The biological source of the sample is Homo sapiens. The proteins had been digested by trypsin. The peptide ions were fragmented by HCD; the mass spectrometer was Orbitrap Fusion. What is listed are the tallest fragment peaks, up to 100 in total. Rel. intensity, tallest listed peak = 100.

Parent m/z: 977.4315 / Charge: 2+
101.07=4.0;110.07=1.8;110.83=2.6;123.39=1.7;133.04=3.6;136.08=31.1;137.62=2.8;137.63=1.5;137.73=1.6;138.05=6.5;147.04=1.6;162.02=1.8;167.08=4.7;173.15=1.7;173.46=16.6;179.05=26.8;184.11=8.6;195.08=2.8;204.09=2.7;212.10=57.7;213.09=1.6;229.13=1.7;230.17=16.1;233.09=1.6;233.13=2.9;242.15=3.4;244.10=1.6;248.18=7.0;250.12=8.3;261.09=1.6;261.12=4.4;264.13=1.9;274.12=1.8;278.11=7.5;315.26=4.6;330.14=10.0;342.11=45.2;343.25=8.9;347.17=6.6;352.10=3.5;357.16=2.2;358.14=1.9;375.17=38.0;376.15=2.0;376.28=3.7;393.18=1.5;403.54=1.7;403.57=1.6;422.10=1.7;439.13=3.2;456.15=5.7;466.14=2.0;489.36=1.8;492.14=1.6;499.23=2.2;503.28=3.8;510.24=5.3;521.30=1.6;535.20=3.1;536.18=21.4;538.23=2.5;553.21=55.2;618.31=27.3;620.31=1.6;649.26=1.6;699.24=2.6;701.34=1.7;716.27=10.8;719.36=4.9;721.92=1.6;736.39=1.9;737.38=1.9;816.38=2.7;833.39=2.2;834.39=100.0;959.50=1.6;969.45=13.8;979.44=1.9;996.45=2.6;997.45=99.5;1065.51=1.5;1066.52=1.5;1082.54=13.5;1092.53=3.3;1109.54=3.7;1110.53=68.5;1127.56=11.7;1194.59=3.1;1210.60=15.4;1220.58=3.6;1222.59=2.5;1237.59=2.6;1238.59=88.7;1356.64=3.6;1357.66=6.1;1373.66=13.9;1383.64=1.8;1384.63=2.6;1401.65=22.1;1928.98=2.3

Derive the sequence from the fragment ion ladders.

The precursor's neutral mass is 1952.848 Da, given m/z 977.4315 and charge 2+.

y series, read from the C-terminus, starting from water plus a proton (19.018):
y1 179.05: +160.03 = C(+57.02)
y2 342.11: +163.06 = Y
y3 456.15: +114.04 = N
y4 553.21: +97.06 = P
y5 716.27: +163.06 = Y
Taking the last y ion from MH+ leaves 1237.59 = residues left unassigned

For the b series, read from the N-terminus and start from a proton (1.007):
b1 343.25: +342.24 = L/I with the terminal +229.16
b2 503.28: +160.03 = C(+57.02)
b3 618.31: +115.03 = D
b4 719.36: +101.05 = T
b5 834.39: +115.03 = D
b6 997.45: +163.06 = Y
b7 1110.53: +113.08 = L/I
b8 1238.59: +128.06 = Q
b9 1401.65: +163.06 = Y

The sequence assigned to this spectrum is [+229.1629]-IC[+57.0215]DTDYIQYPNYC[+57.0215], and its computed mass is 1952.849 Da. The steps do not tell L from I, so the letters chosen there are not shown by the ladders.

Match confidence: secure
Assignments:
* 834.39 = b5+
* 997.45 = b6+
* 1238.59 = b8+
* 1110.53 = b7+
* 212.10 = internal-PN
* 553.21 = y4+
* 342.11 = y2+
* 375.17 = internal-YPN
* 136.08 = imm Y
* 618.31 = b3+
* 179.05 = y1+
* 1401.65 = b9+
* 536.18 = y4-NH3+
* 230.17 = intact tag
* 1210.60 = a8+
* 1373.66 = a9+
* 969.45 = a6+
* 1082.54 = a7+
* 716.27 = y5+
* 343.25 = b1+
* 184.11 = internal-PN-CO
* 250.12 = internal-NY-CO
* 278.11 = internal-NY
* 456.15 = y3+
* 719.36 = b4+
* 315.26 = a1+
* 261.12 = internal-YP
* 101.07 = imm Q
* 503.28 = b2+
* 133.04 = imm C(cam)
* 1220.58 = b8-H2O+
* 242.15 = internal-IQ
* 1092.53 = b7-H2O+
* 439.13 = y3-NH3+
* 535.20 = y4-H2O+
* 233.13 = internal-YP-CO
* 816.38 = b5-H2O+
* 699.24 = y5-NH3+
* 1384.63 = b9-NH3+
* 538.23 = internal-YPNY
* 979.44 = b6-H2O+
* 1383.64 = b9-H2O+
* 492.14 = internal-C[+57.0215]DTD